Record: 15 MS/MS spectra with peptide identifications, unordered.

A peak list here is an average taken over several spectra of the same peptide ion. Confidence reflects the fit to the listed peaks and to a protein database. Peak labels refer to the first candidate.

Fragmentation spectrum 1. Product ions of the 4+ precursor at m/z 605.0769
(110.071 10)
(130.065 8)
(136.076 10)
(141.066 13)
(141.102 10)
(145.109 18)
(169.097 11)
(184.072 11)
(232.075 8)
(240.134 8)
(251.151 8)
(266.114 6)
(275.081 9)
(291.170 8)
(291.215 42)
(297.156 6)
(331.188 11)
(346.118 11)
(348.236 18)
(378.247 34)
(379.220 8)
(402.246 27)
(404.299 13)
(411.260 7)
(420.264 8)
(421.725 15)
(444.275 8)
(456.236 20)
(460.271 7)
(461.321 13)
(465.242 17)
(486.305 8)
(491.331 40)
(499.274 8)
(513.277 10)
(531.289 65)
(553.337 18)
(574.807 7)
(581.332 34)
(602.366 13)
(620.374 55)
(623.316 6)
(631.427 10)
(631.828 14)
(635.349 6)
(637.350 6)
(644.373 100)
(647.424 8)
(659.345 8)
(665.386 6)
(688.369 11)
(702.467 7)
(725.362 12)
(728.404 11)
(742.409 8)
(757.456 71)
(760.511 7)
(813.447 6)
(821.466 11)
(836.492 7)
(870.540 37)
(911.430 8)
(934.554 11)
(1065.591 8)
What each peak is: 291.215 -> y1 +K(+144.10), 378.247 -> y2 +S, 491.331 -> y3 +L, 620.374 -> y4 +E, 379.220 -> y5²⁺ +H, 574.807 -> y8²⁺ +YDI, 631.828 -> y9²⁺ +N, 688.369 -> y10²⁺ +L, 331.188 -> b1 +(+144.10)-W, 444.275 -> b2 +I, 581.332 -> b3 +H, 291.170 -> b3²⁺, 728.404 -> b4 +F, 421.725 -> b5²⁺ +N, 465.242 -> b6²⁺ +S, 635.349 -> b9²⁺ +LLN, 602.366 -> y4-H2O, 623.316 -> y9-NH3²⁺, 456.236 -> b6-H2O²⁺, 553.337 -> a3, 251.151 -> int IH, 110.071 -> immonium H, 136.076 -> immonium Y, 145.109 -> cleaved tag
Best candidate: (+144.10)-WIHFNSLLNYDIHELSK(+144.10) (confident, 99%)

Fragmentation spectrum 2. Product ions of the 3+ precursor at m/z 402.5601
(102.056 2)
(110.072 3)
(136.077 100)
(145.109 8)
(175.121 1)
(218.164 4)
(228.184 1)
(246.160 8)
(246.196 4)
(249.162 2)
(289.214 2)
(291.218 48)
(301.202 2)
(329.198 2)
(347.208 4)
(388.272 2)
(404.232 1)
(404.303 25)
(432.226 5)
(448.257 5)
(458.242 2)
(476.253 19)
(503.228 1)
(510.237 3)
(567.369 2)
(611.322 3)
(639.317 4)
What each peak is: 291.218 -> y1 +K(+144.10), 404.303 -> y2 +L, 567.369 -> y3 +Y, 246.160 -> b1 +(+144.10)-T, 347.208 -> b2 +T, 476.253 -> b3 +E, 639.317 -> b4 +Y, 329.198 -> b2-H2O, 458.242 -> b3-H2O, 218.164 -> a1, 448.257 -> a3, 611.322 -> a4, 102.056 -> immonium E, 136.077 -> immonium Y, 145.109 -> cleaved tag
Best candidate: (+144.10)-TTEYYLK(+144.10) (confident, 99%)

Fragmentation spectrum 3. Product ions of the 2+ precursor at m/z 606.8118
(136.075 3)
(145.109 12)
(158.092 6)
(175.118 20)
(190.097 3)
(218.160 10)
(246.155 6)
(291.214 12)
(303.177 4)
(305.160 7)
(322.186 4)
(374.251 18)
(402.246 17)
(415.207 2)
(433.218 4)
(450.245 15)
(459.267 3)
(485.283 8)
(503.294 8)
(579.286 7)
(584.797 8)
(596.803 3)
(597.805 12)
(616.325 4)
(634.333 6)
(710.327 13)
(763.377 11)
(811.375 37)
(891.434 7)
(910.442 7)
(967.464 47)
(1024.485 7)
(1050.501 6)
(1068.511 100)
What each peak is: 175.118 -> y1 +R, 322.186 -> y2 +F, 450.245 -> y3 +Q, 579.286 -> y4 +E, 710.327 -> y5 +M, 811.375 -> y6 +T, 910.442 -> y7 +V, 967.464 -> y8 +G, 246.155 -> b1 +(+144.10)-T, 303.177 -> b2 +G, 402.246 -> b3 +V, 503.294 -> b4 +T, 634.333 -> b5 +M, 763.377 -> b6 +E, 891.434 -> b7 +Q, 158.092 -> y1-NH3, 305.160 -> y2-NH3, 433.218 -> y3-NH3, 485.283 -> b4-H2O, 616.325 -> b5-H2O, 218.160 -> a1, 374.251 -> a3, 597.805 -> p-H2O²⁺, 145.109 -> cleaved tag
Best candidate: (+144.10)-TGVTMEQFR (confident, 99%)

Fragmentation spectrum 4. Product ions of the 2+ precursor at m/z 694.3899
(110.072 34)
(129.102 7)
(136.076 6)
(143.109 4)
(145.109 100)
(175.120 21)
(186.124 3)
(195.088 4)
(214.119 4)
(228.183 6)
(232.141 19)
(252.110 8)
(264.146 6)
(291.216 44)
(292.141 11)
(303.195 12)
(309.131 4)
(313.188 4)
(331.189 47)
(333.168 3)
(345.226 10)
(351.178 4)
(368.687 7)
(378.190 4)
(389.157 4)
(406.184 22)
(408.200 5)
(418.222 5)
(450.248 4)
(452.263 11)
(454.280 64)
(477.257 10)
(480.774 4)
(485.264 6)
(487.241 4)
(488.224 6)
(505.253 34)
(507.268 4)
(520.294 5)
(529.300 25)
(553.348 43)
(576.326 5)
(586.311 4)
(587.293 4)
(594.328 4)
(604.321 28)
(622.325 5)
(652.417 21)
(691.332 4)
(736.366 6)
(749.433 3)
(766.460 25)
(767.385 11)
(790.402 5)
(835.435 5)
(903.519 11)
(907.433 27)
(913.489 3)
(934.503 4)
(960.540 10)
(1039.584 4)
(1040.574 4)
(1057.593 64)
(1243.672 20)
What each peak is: 291.216 -> y1 +K(+144.10), 454.280 -> y2 +Y, 553.348 -> y3 +V, 652.417 -> y4 +V, 766.460 -> y5 +N, 903.519 -> y6 +H, 452.263 -> y6²⁺, 960.540 -> y7 +G, 480.774 -> y7²⁺, 1057.593 -> y8 +P, 529.300 -> y8²⁺, 331.189 -> b1 +(+144.10)-W, 485.264 -> b3 +PG, 622.325 -> b4 +H, 736.366 -> b5 +N, 368.687 -> b5²⁺, 835.435 -> b6 +V, 418.222 -> b6²⁺, 934.503 -> b7 +V, 749.433 -> y5-NH3, 1040.574 -> y8-NH3, 303.195 -> a1, 594.328 -> a4, 186.124 -> int NV-CO, 195.088 -> int GH, 214.119 -> int NV, 252.110 -> int HN, 292.141 -> int PGH, 309.131 -> int GHN, 313.188 -> int NVV, 351.178 -> int HNV, 406.184 -> int PGHN, 408.200 -> int GHNV, 450.248 -> int HNVV, 505.253 -> int PGHNV, 604.321 -> int PGHNVV, 110.072 -> immonium H, 136.076 -> immonium Y, 145.109 -> cleaved tag
Best candidate: (+144.10)-WPGHNVVYK(+144.10) (confident, 99%)

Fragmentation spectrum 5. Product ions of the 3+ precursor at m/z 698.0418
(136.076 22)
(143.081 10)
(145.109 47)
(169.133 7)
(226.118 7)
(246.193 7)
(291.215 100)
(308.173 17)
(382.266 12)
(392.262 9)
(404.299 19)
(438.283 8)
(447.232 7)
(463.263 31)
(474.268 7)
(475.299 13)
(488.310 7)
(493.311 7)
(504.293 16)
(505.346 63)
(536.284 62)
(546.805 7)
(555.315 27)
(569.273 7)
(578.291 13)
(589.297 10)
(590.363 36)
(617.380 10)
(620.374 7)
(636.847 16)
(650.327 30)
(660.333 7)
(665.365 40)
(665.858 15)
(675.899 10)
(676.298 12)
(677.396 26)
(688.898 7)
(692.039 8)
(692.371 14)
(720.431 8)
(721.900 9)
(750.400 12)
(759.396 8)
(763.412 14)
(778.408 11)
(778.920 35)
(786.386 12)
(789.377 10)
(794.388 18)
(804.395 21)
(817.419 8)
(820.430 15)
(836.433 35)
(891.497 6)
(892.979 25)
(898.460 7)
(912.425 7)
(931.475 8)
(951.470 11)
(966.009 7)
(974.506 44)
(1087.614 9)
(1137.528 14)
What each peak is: 291.215 -> y1 +K(+144.10), 404.299 -> y2 +I, 505.346 -> y3 +T, 620.374 -> y4 +D, 677.396 -> y5 +G, 475.299 -> y6²⁺ +K(+144.10), 555.315 -> y7²⁺ +C(+57.02), 636.847 -> y8²⁺ +Y, 721.900 -> y10²⁺ +LG, 778.920 -> y11²⁺ +N, 836.433 -> y12²⁺ +D, 892.979 -> y13²⁺ +I, 308.173 -> b1 +(+144.10)-Y, 536.284 -> b3 +ID, 650.327 -> b4 +N, 763.412 -> b5 +L, 820.430 -> b6 +G, 794.388 -> b11²⁺, 546.805 -> y7-NH3²⁺, 692.039 -> p-H2O³⁺, 692.371 -> p-NH3³⁺, 136.076 -> immonium Y, 145.109 -> cleaved tag
Best candidate: (+144.10)-YIDNLGYC(+57.02)K(+144.10)GDTIK(+144.10) (confident, 99%)

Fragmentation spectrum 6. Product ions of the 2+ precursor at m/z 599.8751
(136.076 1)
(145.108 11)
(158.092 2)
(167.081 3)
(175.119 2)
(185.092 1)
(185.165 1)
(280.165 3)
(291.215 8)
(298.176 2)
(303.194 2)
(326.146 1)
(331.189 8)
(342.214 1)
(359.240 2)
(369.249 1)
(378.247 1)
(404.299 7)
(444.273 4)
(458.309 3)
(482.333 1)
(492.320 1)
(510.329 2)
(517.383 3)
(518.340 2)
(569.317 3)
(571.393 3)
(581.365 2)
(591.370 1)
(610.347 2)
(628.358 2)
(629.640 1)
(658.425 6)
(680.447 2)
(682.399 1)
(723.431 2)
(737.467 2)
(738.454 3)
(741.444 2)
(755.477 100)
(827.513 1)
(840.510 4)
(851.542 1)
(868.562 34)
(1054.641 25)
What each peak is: 175.119 -> y1 +R, 359.240 -> y3 +LA, 458.309 -> y4 +V, 571.393 -> y5 +L, 658.425 -> y6 +S, 755.477 -> y7 +P, 378.247 -> y7²⁺, 868.562 -> y8 +L, 331.189 -> b1 +(+144.10)-W, 444.273 -> b2 +L, 628.358 -> b4 +PS, 741.444 -> b5 +L, 840.510 -> b6 +V, 158.092 -> y1-NH3, 342.214 -> y3-NH3, 737.467 -> y7-H2O, 738.454 -> y7-NH3, 851.542 -> y8-NH3, 610.347 -> b4-H2O, 723.431 -> b5-H2O, 303.194 -> a1, 167.081 -> int PS-H2O, 185.092 -> int PS, 280.165 -> int LPS-H2O, 298.176 -> int LPS, 510.329 -> int PSLVL, 581.365 -> int PSLVLA, 145.108 -> cleaved tag
Best candidate: (+144.10)-WLPSLVLAR (confident, 99%)

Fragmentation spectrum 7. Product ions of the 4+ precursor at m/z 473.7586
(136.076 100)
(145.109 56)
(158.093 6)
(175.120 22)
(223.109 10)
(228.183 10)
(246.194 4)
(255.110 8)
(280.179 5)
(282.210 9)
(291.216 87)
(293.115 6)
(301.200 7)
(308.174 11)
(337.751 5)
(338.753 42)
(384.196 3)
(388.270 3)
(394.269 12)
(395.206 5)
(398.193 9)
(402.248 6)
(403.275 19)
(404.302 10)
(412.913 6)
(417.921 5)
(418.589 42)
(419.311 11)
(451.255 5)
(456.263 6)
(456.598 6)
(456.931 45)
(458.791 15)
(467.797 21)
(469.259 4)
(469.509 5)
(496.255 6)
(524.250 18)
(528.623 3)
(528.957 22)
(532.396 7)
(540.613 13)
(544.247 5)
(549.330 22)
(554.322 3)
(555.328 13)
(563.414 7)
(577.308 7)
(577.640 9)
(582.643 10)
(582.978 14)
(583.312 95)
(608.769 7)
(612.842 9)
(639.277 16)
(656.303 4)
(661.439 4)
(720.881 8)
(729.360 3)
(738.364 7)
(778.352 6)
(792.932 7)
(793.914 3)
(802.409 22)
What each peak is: 291.216 -> y1 +K(+144.10), 563.414 -> y2 +K(+144.10), 282.210 -> y2²⁺, 338.753 -> y3²⁺ +I, 403.275 -> y4²⁺ +E, 467.797 -> y5²⁺ +E, 549.330 -> y6²⁺ +Y, 418.589 -> y7³⁺ +R, 456.931 -> y8³⁺ +D, 792.932 -> y10²⁺ +SE, 528.957 -> y10³⁺, 308.174 -> b1 +(+144.10)-Y, 395.206 -> b2 +S, 524.250 -> b3 +E, 639.277 -> b4 +D, 398.193 -> b5²⁺ +R, 544.247 -> b7²⁺ +YE, 608.769 -> b8²⁺ +E, 394.269 -> y4-H2O²⁺, 458.791 -> y5-H2O²⁺, 778.352 -> b5-NH3, 656.303 -> b9-H2O²⁺, 280.179 -> a1, 496.255 -> a3, 469.259 -> p-H2O⁴⁺, 469.509 -> p-NH3⁴⁺, 293.115 -> int YE, 136.076 -> immonium Y, 145.109 -> cleaved tag
Best candidate: (+144.10)-YSEDRYEEIK(+144.10)K(+144.10) (confident, 99%)

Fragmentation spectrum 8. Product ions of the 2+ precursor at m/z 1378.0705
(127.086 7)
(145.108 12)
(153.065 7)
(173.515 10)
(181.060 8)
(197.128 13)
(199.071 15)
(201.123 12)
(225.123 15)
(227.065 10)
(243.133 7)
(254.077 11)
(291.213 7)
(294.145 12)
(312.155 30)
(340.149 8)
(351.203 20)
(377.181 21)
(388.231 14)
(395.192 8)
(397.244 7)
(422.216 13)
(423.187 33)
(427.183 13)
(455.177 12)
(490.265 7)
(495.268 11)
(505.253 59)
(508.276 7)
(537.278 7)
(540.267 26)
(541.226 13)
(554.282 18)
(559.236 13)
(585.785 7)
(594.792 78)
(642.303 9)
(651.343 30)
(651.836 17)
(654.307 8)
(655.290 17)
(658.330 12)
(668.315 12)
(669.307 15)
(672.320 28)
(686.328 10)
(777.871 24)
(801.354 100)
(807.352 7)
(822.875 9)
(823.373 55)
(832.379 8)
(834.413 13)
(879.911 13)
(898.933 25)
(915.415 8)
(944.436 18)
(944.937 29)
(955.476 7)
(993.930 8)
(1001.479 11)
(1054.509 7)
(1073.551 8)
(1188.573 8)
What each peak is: 422.216 -> b2 +(+144.10)-YN, 686.328 -> b4 +TY, 801.354 -> b5 +D, 1073.551 -> b6 +K(+144.10), 1188.573 -> b7 +D, 559.236 -> y5-H3PO4, 672.320 -> y6-H3PO4, 505.253 -> b3-H2O, 668.315 -> b4-H2O, 669.307 -> b4-NH3, 823.373 -> b11-H3PO4²⁺, 879.911 -> b12-H3PO4²⁺, 944.436 -> b13-H3PO4²⁺, 495.268 -> a3, 658.330 -> a4, 145.108 -> cleaved tag, 944.937 -> b13-H3PO4²⁺ isotope
Best candidate: (+144.10)-YNTYDK(+144.10)DIC(+57.02)S(+79.97)DIELT(+79.97)DIDN (confident, 99%)

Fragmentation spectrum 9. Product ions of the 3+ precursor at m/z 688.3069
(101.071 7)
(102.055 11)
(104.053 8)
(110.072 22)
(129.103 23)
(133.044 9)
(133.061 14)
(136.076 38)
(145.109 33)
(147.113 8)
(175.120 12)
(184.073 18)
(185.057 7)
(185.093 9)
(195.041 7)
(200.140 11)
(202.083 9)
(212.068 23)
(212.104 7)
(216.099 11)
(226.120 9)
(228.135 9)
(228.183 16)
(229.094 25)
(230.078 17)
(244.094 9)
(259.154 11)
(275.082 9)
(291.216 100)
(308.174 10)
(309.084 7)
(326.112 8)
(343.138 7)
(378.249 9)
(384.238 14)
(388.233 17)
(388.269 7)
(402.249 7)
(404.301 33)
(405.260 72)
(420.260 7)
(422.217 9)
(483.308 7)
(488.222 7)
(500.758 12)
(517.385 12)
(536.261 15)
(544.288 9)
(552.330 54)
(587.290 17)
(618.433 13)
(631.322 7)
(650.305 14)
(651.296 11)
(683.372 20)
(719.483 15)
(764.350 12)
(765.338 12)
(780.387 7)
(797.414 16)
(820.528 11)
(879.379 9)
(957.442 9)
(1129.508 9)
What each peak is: 291.216 -> y1 +K(+144.10), 405.260 -> y2 +N, 552.330 -> y3 +F, 683.372 -> y4 +M, 797.414 -> y5 +N, 957.442 -> y6 +C(+57.02), 308.174 -> b1 +(+144.10)-Y, 422.217 -> b2 +N, 536.261 -> b3 +N, 650.305 -> b4 +N, 764.350 -> b5 +N, 388.233 -> y2-NH3, 780.387 -> y5-NH3, 229.094 -> int NN, 275.082 -> int NC(+57.02), 343.138 -> int NNN, 104.053 -> immonium M, 133.044 -> immonium C(cam), 136.076 -> immonium Y, 145.109 -> cleaved tag
Best candidate: (+144.10)-YNNNNNNNC(+57.02)NMFNK(+144.10) (confident, 99%)

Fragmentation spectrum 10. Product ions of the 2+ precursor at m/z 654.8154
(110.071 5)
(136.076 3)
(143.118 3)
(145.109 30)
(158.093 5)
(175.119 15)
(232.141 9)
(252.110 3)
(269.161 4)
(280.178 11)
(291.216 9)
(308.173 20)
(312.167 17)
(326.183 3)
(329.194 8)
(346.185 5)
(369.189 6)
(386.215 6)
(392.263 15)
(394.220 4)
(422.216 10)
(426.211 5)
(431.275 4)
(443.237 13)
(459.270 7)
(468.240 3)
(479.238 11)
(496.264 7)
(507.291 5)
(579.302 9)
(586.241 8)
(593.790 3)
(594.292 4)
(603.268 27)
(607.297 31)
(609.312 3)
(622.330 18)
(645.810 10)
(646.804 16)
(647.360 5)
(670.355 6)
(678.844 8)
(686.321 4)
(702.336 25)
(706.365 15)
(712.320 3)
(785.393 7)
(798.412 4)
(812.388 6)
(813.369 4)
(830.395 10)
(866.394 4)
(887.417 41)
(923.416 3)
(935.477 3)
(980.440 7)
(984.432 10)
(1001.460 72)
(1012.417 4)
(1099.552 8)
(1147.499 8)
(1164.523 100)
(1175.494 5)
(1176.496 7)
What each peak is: 175.119 -> y1 +R, 232.141 -> y2 +G, 329.194 -> y3 +P, 386.215 -> y4 +G, 443.237 -> y5 +G, 603.268 -> y6 +C(+57.02), 702.336 -> y7 +V, 830.395 -> y8 +Q, 887.417 -> y9 +G, 1001.460 -> y10 +N, 308.173 -> b1 +(+144.10)-Y, 422.216 -> b2 +N, 479.238 -> b3 +G, 607.297 -> b4 +Q, 706.365 -> b5 +V, 866.394 -> b6 +C(+57.02), 923.416 -> b7 +G, 980.440 -> b8 +G, 158.093 -> y1-NH3, 312.167 -> y3-NH3, 369.189 -> y4-NH3, 426.211 -> y5-NH3, 586.241 -> y6-NH3, 813.369 -> y8-NH3, 984.432 -> y10-NH3, 280.178 -> a1, 394.220 -> a2, 579.302 -> a4, 645.810 -> p-H2O²⁺, 136.076 -> immonium Y, 145.109 -> cleaved tag
Best candidate: (+144.10)-YNGQVC(+57.02)GGPGR (confident, 99%)

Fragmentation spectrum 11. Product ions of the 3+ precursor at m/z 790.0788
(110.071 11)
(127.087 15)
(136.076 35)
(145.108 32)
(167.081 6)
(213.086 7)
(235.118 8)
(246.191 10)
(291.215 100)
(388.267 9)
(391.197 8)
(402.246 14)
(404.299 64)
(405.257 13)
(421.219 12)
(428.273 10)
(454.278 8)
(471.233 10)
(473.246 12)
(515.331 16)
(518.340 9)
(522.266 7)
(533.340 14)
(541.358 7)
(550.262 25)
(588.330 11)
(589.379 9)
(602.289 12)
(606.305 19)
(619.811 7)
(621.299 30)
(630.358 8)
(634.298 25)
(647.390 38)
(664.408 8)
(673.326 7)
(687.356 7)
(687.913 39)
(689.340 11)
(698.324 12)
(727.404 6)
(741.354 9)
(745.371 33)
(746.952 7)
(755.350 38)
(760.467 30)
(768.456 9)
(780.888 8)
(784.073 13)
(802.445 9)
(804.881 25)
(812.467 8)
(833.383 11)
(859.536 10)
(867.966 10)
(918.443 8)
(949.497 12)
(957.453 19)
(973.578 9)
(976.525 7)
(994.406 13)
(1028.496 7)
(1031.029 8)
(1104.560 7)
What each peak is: 291.215 -> y1 +K(+144.10), 404.299 -> y2 +I, 533.340 -> y3 +E, 760.467 -> y5 +LN, 859.536 -> y6 +V, 973.578 -> y7 +N, 687.913 -> y9²⁺ +K(+144.10)E, 802.445 -> y11²⁺ +ND, 867.966 -> y12²⁺ +M, 949.497 -> y13²⁺ +Y, 1031.029 -> y14²⁺ +Y, 471.233 -> b2 +(+144.10)-YY, 634.298 -> b3 +Y, 994.406 -> b6 +MND, 698.324 -> b8²⁺ +K(+144.10)E, 755.350 -> b9²⁺ +N, 804.881 -> b10²⁺ +V, 918.443 -> b12²⁺ +LN, 515.331 -> y3-H2O, 630.358 -> y4-NH3, 606.305 -> a3, 784.073 -> p-H2O³⁺, 402.246 -> int K(+144.10)E, 136.076 -> immonium Y, 145.108 -> cleaved tag
Best candidate: (+144.10)-YYYMNDK(+144.10)ENVLNEIK(+144.10) (confident, 99%)

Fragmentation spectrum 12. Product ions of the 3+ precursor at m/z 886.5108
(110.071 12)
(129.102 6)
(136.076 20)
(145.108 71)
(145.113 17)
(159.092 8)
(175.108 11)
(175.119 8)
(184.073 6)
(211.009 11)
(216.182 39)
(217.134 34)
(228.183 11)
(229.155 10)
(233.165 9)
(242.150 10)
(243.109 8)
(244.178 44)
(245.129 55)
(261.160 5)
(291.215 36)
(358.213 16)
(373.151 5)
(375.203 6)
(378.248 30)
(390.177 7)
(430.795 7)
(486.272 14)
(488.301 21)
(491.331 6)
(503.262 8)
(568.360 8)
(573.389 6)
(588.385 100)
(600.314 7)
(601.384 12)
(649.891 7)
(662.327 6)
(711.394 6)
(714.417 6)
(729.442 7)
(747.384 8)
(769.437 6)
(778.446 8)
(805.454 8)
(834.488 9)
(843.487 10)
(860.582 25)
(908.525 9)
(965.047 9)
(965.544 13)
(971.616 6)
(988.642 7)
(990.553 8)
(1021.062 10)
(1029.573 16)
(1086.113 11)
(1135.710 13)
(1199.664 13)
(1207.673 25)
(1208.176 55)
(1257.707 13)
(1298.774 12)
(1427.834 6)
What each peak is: 291.215 -> y1 +K(+144.10), 378.248 -> y2 +S, 491.331 -> y3 +L, 588.385 -> y4 +P, 860.582 -> y5 +K(+144.10), 430.795 -> y5²⁺, 988.642 -> y6 +Q, 1135.710 -> y7 +F, 568.360 -> y7²⁺, 1298.774 -> y8 +Y, 649.891 -> y8²⁺, 834.488 -> y11²⁺ +LQQ, 965.047 -> y13²⁺ +NF, 1207.673 -> y17²⁺, 805.454 -> y17³⁺, 244.178 -> b1 +(+144.10)-V, 488.301 -> b3 +PF, 601.384 -> b4 +I, 729.442 -> b5 +Q, 843.487 -> b6 +N, 990.553 -> b7 +F, 971.616 -> y6-NH3, 769.437 -> y10-NH3²⁺, 216.182 -> a1, 573.389 -> a4, 217.134 -> int PF-CO, 233.165 -> int FI-CO, 242.150 -> int IQ, 243.109 -> int QN, 245.129 -> int PF, 261.160 -> int FI, 358.213 -> int PFI, 375.203 -> int NFL, 390.177 -> int QNF, 486.272 -> int PFIQ, 503.262 -> int FIQN, 600.314 -> int PFIQN, 711.394 -> int YFQK(+144.10), 747.384 -> int PFIQNF, 136.076 -> immonium Y, 145.108 -> cleaved tag, 965.544 -> y13²⁺ isotope, 1208.176 -> y17²⁺ isotope
Best candidate: (+144.10)-VPFIQNFLQQYFQK(+144.10)PLSK(+144.10) (confident, 99%)

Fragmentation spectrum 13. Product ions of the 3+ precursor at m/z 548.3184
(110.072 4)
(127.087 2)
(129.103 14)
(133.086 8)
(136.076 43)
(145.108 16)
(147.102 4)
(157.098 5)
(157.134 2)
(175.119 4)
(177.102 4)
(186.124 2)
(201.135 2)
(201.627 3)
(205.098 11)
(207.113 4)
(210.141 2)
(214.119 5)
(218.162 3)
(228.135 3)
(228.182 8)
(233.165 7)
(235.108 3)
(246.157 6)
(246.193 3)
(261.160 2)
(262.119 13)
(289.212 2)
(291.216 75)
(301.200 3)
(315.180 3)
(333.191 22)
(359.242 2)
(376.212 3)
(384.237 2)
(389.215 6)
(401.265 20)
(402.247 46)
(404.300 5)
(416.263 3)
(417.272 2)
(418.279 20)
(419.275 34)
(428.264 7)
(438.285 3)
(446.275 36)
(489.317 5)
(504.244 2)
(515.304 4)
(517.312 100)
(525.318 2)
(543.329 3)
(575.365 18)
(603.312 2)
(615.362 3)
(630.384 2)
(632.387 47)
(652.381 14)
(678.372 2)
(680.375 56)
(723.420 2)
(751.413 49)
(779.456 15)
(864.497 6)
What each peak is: 291.216 -> y1 +K(+144.10), 419.275 -> y2 +Q, 210.141 -> y2²⁺, 575.365 -> y4 +GV, 632.387 -> y5 +G, 779.456 -> y6 +F, 246.157 -> b1 +(+144.10)-T, 333.191 -> b2 +S, 446.275 -> b3 +I, 517.312 -> b4 +A, 680.375 -> b5 +Y, 751.413 -> b6 +A, 864.497 -> b7 +L, 401.265 -> y2-H2O, 402.247 -> y2-NH3, 201.627 -> y2-NH3²⁺, 615.362 -> y5-NH3, 315.180 -> b2-H2O, 428.264 -> b3-H2O, 218.162 -> a1, 418.279 -> a3, 489.317 -> a4, 652.381 -> a5, 723.420 -> a6, 129.103 -> int GV-CO, 157.098 -> int GV, 177.102 -> int FG-CO, 205.098 -> int FG, 207.113 -> int AY-CO, 214.119 -> int GGV, 228.135 -> int VQ, 233.165 -> int LF-CO, 235.108 -> int AY, 261.160 -> int LF, 262.119 -> int FGG, 389.215 -> int ALFG, 136.076 -> immonium Y, 145.108 -> cleaved tag
Best candidate: (+144.10)-TSIAYALFGGVQK(+144.10) (confident, 99%)

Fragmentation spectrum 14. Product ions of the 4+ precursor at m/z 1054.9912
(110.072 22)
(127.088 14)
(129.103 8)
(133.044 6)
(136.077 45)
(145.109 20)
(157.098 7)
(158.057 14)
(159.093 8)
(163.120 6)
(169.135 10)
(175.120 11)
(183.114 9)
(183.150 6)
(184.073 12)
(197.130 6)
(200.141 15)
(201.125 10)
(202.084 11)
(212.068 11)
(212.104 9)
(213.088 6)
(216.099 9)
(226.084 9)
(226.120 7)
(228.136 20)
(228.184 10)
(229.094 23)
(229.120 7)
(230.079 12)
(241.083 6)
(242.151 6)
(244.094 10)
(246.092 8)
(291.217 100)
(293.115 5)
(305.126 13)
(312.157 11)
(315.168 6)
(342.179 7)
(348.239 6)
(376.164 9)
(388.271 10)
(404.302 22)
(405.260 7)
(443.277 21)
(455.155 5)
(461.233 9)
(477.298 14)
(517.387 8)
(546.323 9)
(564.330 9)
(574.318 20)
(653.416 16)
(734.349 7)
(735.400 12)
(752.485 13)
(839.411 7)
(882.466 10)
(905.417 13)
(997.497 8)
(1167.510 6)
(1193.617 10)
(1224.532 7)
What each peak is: 291.217 -> y1 +K(+144.10), 477.298 -> y2 +W, 564.330 -> y3 +S, 735.400 -> y5 +GN, 882.466 -> y6 +F, 997.497 -> y7 +D, 1193.617 -> y9 +PV, 461.233 -> b3 +(+144.10)-VC(+57.02)G, 574.318 -> b4 +L, 734.349 -> b5 +C(+57.02), 905.417 -> b7 +GN, 1167.510 -> b9 +FD, 1224.532 -> b10 +G, 546.323 -> y3-H2O, 312.157 -> int DPV, 315.168 -> int SNL, 133.044 -> immonium C(cam), 159.093 -> immonium W, 145.109 -> cleaved tag
Best candidate: (+144.10)-VC(+57.02)GLC(+57.02)GNFDGIQNNDLTSSNLQVEEDPVDFGNSWK(+144.10) (fairly confident, 90%)

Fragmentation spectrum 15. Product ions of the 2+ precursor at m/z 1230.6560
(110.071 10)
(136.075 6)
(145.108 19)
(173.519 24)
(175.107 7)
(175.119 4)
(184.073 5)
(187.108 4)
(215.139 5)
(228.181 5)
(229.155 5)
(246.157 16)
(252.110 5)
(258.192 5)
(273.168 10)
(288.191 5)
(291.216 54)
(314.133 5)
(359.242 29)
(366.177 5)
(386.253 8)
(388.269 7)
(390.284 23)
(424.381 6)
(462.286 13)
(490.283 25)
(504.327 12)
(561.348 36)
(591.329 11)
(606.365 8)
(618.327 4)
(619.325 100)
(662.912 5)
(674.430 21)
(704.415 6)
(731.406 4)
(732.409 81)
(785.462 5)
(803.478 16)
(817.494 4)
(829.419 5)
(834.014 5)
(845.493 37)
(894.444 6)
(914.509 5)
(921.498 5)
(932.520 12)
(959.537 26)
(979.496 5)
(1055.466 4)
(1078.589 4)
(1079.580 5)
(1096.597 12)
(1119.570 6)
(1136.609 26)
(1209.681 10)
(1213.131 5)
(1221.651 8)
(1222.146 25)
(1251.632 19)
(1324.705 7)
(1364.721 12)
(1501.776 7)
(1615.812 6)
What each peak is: 291.216 -> y1 +K(+144.10), 390.284 -> y2 +V, 504.327 -> y3 +N, 561.348 -> y4 +G, 674.430 -> y5 +L, 803.478 -> y6 +E, 932.520 -> y7 +E, 1079.580 -> y8 +F, 1136.609 -> y9 +G, 1251.632 -> y10 +D, 1364.721 -> y11 +L, 1501.776 -> y12 +H, 1615.812 -> y13 +N, 921.498 -> y15²⁺ +LL, 246.157 -> b1 +(+144.10)-T, 359.242 -> b2 +L, 490.283 -> b3 +M, 619.325 -> b4 +E, 732.409 -> b5 +L, 845.493 -> b6 +L, 959.537 -> b7 +N, 1096.597 -> b8 +H, 1209.681 -> b9 +L, 1324.705 -> b10 +D, 829.419 -> b13²⁺ +GFE, 785.462 -> y6-H2O, 914.509 -> y7-H2O, 1078.589 -> b8-H2O, 462.286 -> a3, 591.329 -> a4, 704.415 -> a5, 817.494 -> a6, 1221.651 -> p-H2O²⁺, 1222.146 -> p-NH3²⁺, 252.110 -> int NH, 366.177 -> int HLD, 110.071 -> immonium H, 145.108 -> cleaved tag
Best candidate: (+144.10)-TLMELLNHLDGFEELGNVK(+144.10) (confident, 99%)

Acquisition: The sample originates from Plasmodium falciparum. Which fragmentation method? HCD.